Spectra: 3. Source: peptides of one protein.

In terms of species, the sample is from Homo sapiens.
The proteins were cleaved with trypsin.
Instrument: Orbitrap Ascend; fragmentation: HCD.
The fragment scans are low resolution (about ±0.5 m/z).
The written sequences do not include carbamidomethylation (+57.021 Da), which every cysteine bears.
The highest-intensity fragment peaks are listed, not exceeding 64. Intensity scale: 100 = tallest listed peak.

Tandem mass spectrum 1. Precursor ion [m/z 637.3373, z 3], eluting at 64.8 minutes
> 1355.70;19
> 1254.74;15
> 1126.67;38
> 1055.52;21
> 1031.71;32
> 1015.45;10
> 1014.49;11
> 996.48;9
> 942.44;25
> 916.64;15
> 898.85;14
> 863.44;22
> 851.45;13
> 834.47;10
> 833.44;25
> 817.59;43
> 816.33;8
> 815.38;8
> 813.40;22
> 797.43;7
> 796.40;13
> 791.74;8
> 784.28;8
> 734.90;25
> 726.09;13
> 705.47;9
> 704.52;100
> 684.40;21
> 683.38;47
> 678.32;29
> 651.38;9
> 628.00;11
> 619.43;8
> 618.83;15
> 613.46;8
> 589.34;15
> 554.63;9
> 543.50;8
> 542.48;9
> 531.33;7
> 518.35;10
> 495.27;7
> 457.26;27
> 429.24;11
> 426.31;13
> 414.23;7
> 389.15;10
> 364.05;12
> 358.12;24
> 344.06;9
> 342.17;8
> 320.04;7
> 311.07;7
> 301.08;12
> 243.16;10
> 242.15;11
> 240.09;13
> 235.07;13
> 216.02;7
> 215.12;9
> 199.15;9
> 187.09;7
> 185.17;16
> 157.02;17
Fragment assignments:
  389.15 y3 +GFR[Label:13C(6)15N(4)]
  518.35 y4 +E
  589.34 y5 +A
  813.40 y7 +SH
  942.44 y8 +E
  1055.52 y9 +L
  1126.67 y10 +A
  1254.74 y11 +Q
  628.00 y11(2+)
  1355.70 y12 +T
  678.32 y12(2+)
  734.90 y13(2+) +L
  791.74 y14(2+) +L
  898.85 y17(2+) +AGS
  242.15 b3 +LAG
  796.40 y7-17
  618.83 y11-18(2+)
  726.09 y13-18(2+)
  311.07 b4-18
  414.23 a5
  185.17 y1 or b2
  863.44 y16(2+) or b17(2+)
  797.43 y7-17 isotope
Proposed sequence: LAGSLLTQALESHAEGFR[Label:13C(6)15N(4)] (99%)

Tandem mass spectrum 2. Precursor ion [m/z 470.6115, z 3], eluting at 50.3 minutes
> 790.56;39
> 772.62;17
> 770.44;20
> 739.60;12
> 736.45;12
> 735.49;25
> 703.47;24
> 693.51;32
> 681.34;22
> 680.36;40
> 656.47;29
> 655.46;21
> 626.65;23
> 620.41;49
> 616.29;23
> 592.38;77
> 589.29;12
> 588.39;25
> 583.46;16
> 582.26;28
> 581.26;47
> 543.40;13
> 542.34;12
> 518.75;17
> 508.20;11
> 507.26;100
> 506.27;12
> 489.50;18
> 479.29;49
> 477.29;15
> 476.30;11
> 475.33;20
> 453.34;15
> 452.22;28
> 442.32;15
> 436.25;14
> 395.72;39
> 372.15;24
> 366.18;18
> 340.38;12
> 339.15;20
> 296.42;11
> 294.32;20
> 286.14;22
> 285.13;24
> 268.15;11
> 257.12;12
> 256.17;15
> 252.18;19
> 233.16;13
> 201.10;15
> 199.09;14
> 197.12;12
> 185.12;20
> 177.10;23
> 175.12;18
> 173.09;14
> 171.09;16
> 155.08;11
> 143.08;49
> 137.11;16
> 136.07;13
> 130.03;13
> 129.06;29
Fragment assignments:
  155.08 y1 +K[Label:13C(6)15N(2)]
  252.18 y2 +P
  366.18 y3 +N
  479.29 y4 +L
  592.38 y5 +L
  693.51 y6 +T
  790.56 y7 +P
  395.72 y7(2+)
  339.15 b3 +GR[Label:13C(6)15N(4)]D
  436.25 b4 +P
  507.26 b5 +A
  620.41 b6 +L
  137.11 y1-18
  508.20 b5 isotope
Proposed sequence: GR[Label:13C(6)15N(4)]DPALPTLLNPK[Label:13C(6)15N(2)] (99%)

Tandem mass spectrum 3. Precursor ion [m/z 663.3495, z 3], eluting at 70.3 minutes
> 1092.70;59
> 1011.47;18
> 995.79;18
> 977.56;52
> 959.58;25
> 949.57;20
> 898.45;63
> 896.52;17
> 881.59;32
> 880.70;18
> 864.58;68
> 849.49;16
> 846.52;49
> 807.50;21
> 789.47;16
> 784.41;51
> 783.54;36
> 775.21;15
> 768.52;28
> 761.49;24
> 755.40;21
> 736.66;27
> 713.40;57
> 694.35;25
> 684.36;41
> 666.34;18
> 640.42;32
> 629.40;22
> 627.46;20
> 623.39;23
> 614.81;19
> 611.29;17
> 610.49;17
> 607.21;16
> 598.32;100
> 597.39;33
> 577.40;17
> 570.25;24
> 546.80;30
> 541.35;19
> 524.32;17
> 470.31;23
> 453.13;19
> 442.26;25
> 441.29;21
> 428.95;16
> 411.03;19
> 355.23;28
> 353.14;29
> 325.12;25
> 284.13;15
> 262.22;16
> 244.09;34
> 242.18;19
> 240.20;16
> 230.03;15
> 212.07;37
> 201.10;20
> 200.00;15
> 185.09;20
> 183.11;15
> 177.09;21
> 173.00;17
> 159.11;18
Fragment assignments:
  185.09 y1 +R[Label:13C(6)15N(4)]
  242.18 y2 +G
  355.23 y3 +I
  541.35 y4 +W
  598.32 y5 +G
  713.40 y6 +D
  784.41 y7 +A
  898.45 y8 +N
  1011.47 y9 +L
  201.10 b2 +EA
  694.35 b6
  807.50 b7 +L
  864.58 b8 +G
  977.56 b9 +L
  524.32 y4-17
  183.11 b2-18
  789.47 b7-18
  846.52 b8-18
  629.40 b12-18(2+)
  666.34 a6
  159.11 imm(W)
Proposed sequence: EALGHWLGLLNADGWIGR[Label:13C(6)15N(4)] (99%)

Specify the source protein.
Mannosyl-oligosaccharide glucosidase (MOGS, Q13724).

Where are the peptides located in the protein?
LAGSLLTQALESHAEGFR (352-369), EALGHWLGLLNADGWIGR (469-486), GRDPALPTLLNPK (564-576).

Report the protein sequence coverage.
Of 837 residues, they cover 49 (6%).